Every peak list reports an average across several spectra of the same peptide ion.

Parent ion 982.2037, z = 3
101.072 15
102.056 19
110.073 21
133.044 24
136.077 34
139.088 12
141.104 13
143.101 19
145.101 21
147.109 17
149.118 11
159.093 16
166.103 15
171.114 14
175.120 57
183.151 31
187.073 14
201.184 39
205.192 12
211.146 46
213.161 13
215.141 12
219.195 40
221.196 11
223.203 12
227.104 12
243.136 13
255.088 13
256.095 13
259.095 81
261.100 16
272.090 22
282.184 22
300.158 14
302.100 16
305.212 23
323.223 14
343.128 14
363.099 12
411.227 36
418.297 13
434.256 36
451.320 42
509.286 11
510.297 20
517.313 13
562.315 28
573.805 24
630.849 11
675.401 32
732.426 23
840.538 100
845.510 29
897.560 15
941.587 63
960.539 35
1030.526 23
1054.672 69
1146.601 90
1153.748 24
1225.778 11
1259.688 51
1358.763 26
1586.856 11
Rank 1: [iTRAQ8plex]-EQLGLDGELVSDC[Carbamidomethyl]AVLTPLIQTLR (0.99)
PTMs: an iTRAQ 8-plex tag on the N-terminus and carbamidomethylation on C13
Bond coverage: 15 of 23
Taxon: Escherichia coli
Stretches of unproven order: G7-E8, S11-A14, P18-I20, Q21-L23
Peak identities:
101.072 15 imm Q
102.056 19 imm E
110.073 21 unknown
133.044 24 imm C(cam)
136.077 34 unknown
139.088 12 unknown
141.104 13 unknown
143.101 19 unknown
145.101 21 unknown
147.109 17 unknown
149.118 11 unknown
159.093 16 unknown
166.103 15 unknown
171.114 14 int LG
175.120 57 y_1
183.151 31 int PL-CO
187.073 14 int GE
201.184 39 unknown
205.192 12 unknown
211.146 46 int PL
213.161 13 int LV
215.141 12 int LT
219.195 40 unknown
221.196 11 unknown
223.203 12 unknown
227.104 12 unknown
243.136 13 int EL
255.088 13 unknown
256.095 13 unknown
259.095 81 unknown
261.100 16 unknown
272.090 22 unknown
282.184 22 unknown
300.158 14 int GEL
302.100 16 int DGE
305.212 23 intact tag
323.223 14 unknown
343.128 14 unknown
363.099 12 int SDC[Carbamidomethyl]
411.227 36 unknown
418.297 13 unknown
434.256 36 b_1
451.320 42 unknown
509.286 11 unknown
510.297 20 unknown
517.313 13 y_4
562.315 28 b_2
573.805 24 unknown
630.849 11 unknown
675.401 32 b_3
732.426 23 b_4
840.538 100 y_7
845.510 29 b_5
897.560 15 unknown
941.587 63 y_8
960.539 35 b_6
1030.526 23 unknown
1054.672 69 y_9
1146.601 90 b_8
1153.748 24 y_10
1225.778 11 unknown
1259.688 51 b_9
1358.763 26 b_10
1586.856 11 unknown

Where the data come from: Sampled organism(s): Escherichia coli. MS/MS fragmentation: HCD.